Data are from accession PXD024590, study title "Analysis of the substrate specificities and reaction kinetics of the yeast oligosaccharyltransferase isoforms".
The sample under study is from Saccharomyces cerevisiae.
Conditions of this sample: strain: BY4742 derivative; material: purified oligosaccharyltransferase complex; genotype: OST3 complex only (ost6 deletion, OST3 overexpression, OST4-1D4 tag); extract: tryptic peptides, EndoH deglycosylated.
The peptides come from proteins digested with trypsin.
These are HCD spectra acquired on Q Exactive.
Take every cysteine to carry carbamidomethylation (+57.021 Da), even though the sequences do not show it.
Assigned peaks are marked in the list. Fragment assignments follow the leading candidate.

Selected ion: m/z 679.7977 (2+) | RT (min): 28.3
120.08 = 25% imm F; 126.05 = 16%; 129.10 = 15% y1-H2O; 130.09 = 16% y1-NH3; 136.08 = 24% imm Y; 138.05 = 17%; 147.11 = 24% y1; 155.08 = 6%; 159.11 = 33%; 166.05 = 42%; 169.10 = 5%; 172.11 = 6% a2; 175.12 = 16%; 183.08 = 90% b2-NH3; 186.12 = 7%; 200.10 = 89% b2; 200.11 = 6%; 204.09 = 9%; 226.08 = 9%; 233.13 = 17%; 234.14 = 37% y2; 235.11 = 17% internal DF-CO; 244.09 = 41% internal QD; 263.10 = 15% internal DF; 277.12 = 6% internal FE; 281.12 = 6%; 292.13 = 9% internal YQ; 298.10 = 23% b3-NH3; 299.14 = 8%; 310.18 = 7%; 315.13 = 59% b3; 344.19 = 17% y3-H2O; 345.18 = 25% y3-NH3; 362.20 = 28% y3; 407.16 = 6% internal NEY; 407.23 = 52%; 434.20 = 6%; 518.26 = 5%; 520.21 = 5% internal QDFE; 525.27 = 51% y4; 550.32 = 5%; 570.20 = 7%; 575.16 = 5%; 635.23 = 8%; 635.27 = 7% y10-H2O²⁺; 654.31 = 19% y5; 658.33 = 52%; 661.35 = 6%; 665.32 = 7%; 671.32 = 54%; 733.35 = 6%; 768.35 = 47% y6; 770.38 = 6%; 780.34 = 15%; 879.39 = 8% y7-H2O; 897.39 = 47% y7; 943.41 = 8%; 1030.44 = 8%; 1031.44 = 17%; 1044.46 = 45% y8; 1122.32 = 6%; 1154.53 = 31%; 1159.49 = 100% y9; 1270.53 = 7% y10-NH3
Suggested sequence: AQDFENEYQSK (almost certain, 99%)
Modifications: none
Error: +1.6 ppm
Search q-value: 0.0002
From protein: Cell wall integrity and stress response component 4 (WSC4, P38739)
Residues: 446-456
Protein's organism: Saccharomyces cerevisiae
Residues whose order the peaks leave open: A1-Q2